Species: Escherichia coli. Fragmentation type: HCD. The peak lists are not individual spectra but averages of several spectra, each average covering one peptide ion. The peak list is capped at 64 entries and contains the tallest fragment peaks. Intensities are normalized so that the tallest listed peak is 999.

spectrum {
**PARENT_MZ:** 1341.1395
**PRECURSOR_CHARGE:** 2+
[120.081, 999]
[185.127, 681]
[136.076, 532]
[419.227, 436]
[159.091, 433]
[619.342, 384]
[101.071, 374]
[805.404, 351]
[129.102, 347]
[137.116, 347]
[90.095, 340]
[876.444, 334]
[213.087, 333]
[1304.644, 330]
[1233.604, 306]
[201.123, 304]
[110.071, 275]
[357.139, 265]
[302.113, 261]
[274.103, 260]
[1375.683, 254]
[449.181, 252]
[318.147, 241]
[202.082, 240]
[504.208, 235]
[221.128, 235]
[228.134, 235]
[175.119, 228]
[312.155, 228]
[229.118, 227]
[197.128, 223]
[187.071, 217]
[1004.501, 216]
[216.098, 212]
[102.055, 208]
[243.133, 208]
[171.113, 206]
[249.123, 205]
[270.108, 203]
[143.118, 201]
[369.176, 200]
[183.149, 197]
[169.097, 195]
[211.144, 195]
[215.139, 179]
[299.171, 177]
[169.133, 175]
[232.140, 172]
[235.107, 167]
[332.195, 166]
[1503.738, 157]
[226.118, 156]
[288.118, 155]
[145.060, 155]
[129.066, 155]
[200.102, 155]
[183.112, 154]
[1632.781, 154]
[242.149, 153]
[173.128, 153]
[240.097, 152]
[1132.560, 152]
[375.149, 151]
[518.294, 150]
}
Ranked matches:
#1 SGETFWDLLEQAATQQAGETVSFR[Label:13C(6)15N(4)], very high, 99%
Elemental formula: C111[13C]6H175N27[15N]4O41 | Theoretical neutral mass: 2680.2644 Da | Matched intensity: 64% | Bonds covered: 17 of 23
Interpreted peaks:
  101.07 imm Q
  102.06 imm E
  120.08 imm F
  129.07 int AG
  145.06 b2+
  159.09 imm W
  173.13 int TV-CO
  183.11 int TV-H2O
  185.13 y1+
  187.07 int GE
  200.10 int QA
  201.12 int TV
  215.14 int LE-CO
  221.13 int TF-CO
  229.12 int DL
  235.11 int SF
  243.13 int LE
  249.12 int TF
  270.11 int GET-H2O
  274.10 b3+
  288.12 int GET
  302.11 int WD
  332.20 y2+
  357.14 b4-H2O+
  375.15 b4+
  419.23 y3+
  449.18 int FWD
  504.21 b5-H2O+
  518.29 y4+
  619.34 y5+
  805.40 y7+
  876.44 y8+
  1004.50 y9+
  1132.56 y10+
  1233.60 y11+
  1304.64 y12+
  1375.68 y13+
  1503.74 y14+
  1632.78 y15+